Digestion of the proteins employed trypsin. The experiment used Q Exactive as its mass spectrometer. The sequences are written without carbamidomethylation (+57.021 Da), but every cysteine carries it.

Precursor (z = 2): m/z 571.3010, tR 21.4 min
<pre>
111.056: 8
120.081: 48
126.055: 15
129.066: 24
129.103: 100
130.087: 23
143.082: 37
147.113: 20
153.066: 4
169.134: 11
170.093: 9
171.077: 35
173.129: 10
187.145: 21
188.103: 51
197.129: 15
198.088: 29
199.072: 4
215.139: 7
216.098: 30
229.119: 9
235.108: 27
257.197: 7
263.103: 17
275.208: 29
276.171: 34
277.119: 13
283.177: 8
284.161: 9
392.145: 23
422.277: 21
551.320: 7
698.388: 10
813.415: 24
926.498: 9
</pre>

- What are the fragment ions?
  y1 +K at 147.113 | y2 +K at 275.208 | y3 +F at 422.277 | y4 +E at 551.320 | y5 +F at 698.388 | y6 +D at 813.415 | y7 +I at 926.498 | b2 +NT at 216.098 | y1-H2O at 129.103 | y1-NH3 at 130.087 | y2-H2O at 257.197 | b2-H2O at 198.088 | b2-NH3 at 199.072 | a2 at 188.103 | int(TI-CO) at 187.145 | int(TI-H2O) at 197.129 | int(TI) at 215.139 | int(ID) at 229.119 | int(DF-CO) at 235.108 | int(DF) at 263.103 | int(FK) at 276.171 | int(FE) at 277.119 | int(DFE) at 392.145 | immonium F at 120.081

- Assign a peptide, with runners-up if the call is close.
  NTIDFEFKK (confident)

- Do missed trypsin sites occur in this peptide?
  Total missed: 1 (after K8).

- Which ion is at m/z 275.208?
  m/z 275.208 = y2; the last 2 residues (KK), charge 1+.